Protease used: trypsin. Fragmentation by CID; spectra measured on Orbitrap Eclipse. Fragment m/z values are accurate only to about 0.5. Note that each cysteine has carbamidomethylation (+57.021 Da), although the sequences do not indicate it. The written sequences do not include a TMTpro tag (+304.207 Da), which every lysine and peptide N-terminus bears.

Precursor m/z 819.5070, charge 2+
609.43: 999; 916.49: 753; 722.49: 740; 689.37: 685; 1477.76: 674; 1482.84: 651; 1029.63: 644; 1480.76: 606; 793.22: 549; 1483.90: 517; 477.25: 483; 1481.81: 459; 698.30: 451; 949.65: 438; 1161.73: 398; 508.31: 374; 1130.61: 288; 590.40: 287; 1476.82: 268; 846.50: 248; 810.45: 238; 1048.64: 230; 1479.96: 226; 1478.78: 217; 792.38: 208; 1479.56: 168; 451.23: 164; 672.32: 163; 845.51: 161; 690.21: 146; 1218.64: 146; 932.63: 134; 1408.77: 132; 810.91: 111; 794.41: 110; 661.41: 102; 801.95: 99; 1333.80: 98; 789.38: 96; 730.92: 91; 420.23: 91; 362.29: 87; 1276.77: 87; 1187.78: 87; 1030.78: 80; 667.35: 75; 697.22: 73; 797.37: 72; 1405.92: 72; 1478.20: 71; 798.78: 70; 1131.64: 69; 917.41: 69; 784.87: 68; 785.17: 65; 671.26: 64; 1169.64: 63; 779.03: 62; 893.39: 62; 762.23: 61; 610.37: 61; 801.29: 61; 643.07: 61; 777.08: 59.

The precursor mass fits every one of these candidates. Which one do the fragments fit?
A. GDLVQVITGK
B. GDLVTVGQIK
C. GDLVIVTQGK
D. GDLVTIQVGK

Answer: A
Count of matched b and y ions: 16 for A, 10 for B, 12 for C and 12 for D.

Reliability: 0.99
Fragment annotation:
609.43 y3+
916.49 b6+
722.49 y4+
689.37 b4+
1029.63 b7+
477.25 b2+
949.65 y6+
1161.73 y8+
508.31 y2+
1130.61 b8+
590.40 b3+
810.45 precursor-H2O++
1048.64 y7+
451.23 y1+
690.21 b4+ isotope
932.63 y6-NH3+
661.41 a4+
362.29 b1+
1276.77 y9+
1187.78 b9+
1030.78 b7+ isotope
1131.64 b8+ isotope
917.41 b6+ isotope
671.26 b4-H2O+
1169.64 b9-H2O+
610.37 y3+ isotope